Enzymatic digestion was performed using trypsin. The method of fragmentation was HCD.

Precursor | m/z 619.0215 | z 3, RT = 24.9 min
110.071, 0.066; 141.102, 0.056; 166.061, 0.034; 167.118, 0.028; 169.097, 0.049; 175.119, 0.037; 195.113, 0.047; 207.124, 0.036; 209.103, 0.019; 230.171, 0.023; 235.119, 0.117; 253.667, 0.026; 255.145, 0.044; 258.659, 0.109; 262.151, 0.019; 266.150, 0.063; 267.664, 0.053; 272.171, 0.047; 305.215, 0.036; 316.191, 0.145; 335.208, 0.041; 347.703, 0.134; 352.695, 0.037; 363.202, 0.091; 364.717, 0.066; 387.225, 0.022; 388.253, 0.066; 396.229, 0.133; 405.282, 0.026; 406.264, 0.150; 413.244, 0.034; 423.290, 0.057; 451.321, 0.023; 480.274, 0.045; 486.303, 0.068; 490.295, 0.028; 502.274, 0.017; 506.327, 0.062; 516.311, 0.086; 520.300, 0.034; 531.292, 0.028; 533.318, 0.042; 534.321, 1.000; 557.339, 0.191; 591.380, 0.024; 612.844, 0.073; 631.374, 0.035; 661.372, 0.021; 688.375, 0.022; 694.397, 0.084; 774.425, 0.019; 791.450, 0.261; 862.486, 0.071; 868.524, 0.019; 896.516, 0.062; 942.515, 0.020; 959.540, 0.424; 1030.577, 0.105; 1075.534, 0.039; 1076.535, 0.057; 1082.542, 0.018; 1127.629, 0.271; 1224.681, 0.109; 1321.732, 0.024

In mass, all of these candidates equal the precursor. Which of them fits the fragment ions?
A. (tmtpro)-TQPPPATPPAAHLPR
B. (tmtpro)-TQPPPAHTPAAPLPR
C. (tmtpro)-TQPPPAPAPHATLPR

C; (tmtpro)-TQPPPAPAPHATLPR.

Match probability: 99%
Assignments: 110.07: H immonium; 141.10: int(PA-CO); 167.12: int(PP-CO); 169.10: int(PA); 175.12: y1; 195.11: int(PP); 207.12: int(PH-CO); 209.10: int(HA); 235.12: int(PH); 255.15: y2-NH3; 266.15: int(PPA); 272.17: y2; 305.22: intact tag; 347.70: y6(2+); 363.20: int(PPPA); 387.23: y7-H2O(2+); 396.23: y7(2+); 406.26: b1; 480.27: y9(2+); 486.30: y4; 506.33: a2; 516.31: b2-H2O; 531.29: int(PPPAPA); 534.32: b2; 557.34: y5; 612.84: y12(2+); 631.37: b3; 661.37: y13(2+); 694.40: y6; 774.43: y7-NH3; 791.45: y7; 862.49: y8; 868.52: a6; 896.52: b6; 942.52: y9-NH3; 959.54: y9; 1030.58: y10; 1127.63: y11; 1224.68: y12; 1321.73: y13